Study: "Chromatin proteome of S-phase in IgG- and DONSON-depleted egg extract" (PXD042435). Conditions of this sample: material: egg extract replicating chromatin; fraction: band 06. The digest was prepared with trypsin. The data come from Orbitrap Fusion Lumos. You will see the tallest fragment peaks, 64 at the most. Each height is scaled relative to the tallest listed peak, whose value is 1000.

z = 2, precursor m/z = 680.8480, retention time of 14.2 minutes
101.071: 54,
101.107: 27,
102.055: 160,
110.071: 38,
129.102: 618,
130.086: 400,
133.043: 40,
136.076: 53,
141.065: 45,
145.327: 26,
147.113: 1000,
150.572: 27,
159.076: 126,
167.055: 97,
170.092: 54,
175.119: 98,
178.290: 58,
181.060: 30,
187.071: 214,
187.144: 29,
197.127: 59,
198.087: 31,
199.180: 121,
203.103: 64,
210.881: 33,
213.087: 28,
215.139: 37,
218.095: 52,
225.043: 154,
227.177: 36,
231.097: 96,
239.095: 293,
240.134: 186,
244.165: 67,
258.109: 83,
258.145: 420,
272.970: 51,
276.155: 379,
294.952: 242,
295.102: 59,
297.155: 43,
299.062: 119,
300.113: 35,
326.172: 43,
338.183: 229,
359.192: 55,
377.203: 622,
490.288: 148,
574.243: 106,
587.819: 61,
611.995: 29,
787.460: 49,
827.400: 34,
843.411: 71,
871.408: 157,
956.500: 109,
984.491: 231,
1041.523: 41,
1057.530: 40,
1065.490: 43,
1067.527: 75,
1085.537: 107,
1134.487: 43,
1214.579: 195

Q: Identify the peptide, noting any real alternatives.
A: GEAC[Carbamidomethyl]RPTVITEK
Confidence in the match: 0.99

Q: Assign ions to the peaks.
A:
  101.11 imm K
  102.06 imm E
  129.10 y1-18
  130.09 y1-17
  133.04 imm C(cam)
  147.11 y1
  159.08 a2
  187.07 b2
  187.14 int(IT-28)
  197.13 int(IT-18)
  203.10 int(TE-28)
  213.09 int(TE-18)
  215.14 int(IT)
  231.10 int(TE)
  258.11 b3
  258.15 y2-18
  276.16 y2
  359.19 y3-18
  377.20 y3
  490.29 y4
  574.24 b5
  587.82 y10^2
  787.46 y7
  843.41 a8
  871.41 b8
  956.50 a9
  984.49 b9
  1067.53 b10-18
  1085.54 b10
  1214.58 b11

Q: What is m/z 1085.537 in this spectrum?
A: Assignment for m/z 1085.537: b10, i.e. the first 10 residues (GEACRPTVIT), charge 1+.

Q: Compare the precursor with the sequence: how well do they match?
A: The theoretical m/z is 680.8481, which gives an error of -0.1 ppm.

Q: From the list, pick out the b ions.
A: b2, b3, b5, b8, b9, b10 and b11.

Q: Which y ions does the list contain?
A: y1, y2, y3, y4, y7 and y10.